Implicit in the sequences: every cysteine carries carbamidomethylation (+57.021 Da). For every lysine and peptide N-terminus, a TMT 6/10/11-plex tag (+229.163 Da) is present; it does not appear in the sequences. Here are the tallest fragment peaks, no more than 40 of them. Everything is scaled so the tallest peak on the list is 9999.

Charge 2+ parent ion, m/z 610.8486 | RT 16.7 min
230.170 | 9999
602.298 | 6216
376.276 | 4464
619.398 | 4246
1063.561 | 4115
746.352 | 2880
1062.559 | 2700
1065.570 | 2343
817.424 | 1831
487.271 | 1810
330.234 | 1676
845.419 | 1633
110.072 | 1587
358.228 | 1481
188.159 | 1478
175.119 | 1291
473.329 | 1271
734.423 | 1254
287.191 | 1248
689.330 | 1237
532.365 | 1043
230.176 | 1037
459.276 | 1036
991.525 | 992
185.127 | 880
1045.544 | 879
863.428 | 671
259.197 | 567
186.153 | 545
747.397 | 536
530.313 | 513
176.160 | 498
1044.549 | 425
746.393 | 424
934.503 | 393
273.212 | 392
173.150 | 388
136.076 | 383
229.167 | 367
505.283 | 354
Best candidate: GAEDSGVK
Confidence: 99%
Also possible: -
Monoisotopic mass: 1219.6814 Da
Precursor mass error: +1.0 ppm
Explained intensity: 64%
Bonds covered: 7 of 7
From protein: Transforming acidic coiled-coil-containing protein 2 (TACC2, O95359)
Location: 1247-1254
Neutral mass: 1219.683 Da
Order not fixed by the main ion series: none
Peak annotations: 376.276: y(1)+ | 532.365: y(3)+ | 619.398: y(4)+ | 734.423: y(5)+ | 934.503: y(7)+ | 287.191: b(1)+ | 358.228: b(2)+ | 487.271: b(3)+ | 602.298: b(4)+ | 689.330: b(5)+ | 746.352: b(6)+ | 845.419: b(7)+ | 259.197: a(1)+ | 330.234: a(2)+ | 459.276: a(3)+ | 817.424: a(7)+ | 230.170: cleaved tag

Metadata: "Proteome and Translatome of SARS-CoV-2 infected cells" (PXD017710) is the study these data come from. The biological material was derived from Homo sapiens. Experimental condition: run type: fraction series; material: cells; fraction: 2. The proteins were cleaved with trypsin. MS instrument: Q Exactive HF | fragmentation: HCD.